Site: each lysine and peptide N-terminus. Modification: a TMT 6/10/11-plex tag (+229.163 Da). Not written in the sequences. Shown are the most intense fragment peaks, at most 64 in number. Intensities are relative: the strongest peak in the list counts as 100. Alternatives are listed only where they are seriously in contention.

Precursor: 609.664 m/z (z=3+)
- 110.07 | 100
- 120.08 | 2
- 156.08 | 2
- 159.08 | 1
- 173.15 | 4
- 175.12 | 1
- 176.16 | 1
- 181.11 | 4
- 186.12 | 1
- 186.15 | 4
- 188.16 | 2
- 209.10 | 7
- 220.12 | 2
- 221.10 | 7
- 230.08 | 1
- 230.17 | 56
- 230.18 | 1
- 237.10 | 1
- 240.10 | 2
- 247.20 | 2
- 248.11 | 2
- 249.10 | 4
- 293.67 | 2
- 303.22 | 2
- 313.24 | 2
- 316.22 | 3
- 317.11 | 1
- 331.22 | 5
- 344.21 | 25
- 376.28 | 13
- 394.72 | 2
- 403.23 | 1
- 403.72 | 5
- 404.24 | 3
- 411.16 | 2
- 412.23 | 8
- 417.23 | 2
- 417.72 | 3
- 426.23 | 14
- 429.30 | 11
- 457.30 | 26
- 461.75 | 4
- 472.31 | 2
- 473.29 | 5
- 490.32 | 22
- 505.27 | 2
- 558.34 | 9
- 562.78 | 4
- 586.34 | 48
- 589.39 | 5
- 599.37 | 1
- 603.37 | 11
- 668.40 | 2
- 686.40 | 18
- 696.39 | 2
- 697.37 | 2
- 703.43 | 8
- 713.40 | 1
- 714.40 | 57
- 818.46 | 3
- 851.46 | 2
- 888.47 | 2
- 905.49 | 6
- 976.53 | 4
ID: NIEQHASDNVNK
Chance of being right: 0.99
Modified residues: only the fixed ones | Theoretical neutral mass: 1825.9688 Da | Intensity explained: 85% | Bond coverage: 11 of 11 | Order taken from the database: none
Marked peaks:
m/z 110.07: immonium H
m/z 714.40: b4
m/z 230.17: whole tag
m/z 586.34: b3
m/z 457.30: b2
m/z 344.21: b1
m/z 490.32: y2
m/z 686.40: y4-NH3
m/z 426.23: b5^2
m/z 376.28: y1
m/z 429.30: a2
m/z 558.34: a3
m/z 703.43: y4
m/z 209.10: int(HA)
m/z 905.49: y6
m/z 589.39: y3
m/z 473.29: y2-NH3
m/z 976.53: y7
m/z 562.78: b8^2
m/z 461.75: b6^2
m/z 181.11: int(HA-CO)
m/z 316.22: a1
m/z 818.46: y5
m/z 417.72: b5-NH3^2
m/z 851.46: b5
m/z 696.39: b4-H2O
m/z 411.16: int(HASD)
m/z 888.47: y6-NH3
m/z 505.27: b7^2
m/z 697.37: b4-NH3
m/z 417.23: b5-H2O^2
m/z 472.31: y2-H2O
m/z 317.11: int(SDN)
m/z 230.08: int(DN)
m/z 159.08: int(AS)

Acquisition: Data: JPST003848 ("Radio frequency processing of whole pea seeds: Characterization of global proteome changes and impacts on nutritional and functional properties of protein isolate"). Source species: Lathyrus oleraceus subsp. oleraceus. Recorded for this sample: material: seed protein isolate. The proteins had been digested by trypsin. Acquisition details: instrument Q Exactive, fragmentation HCD.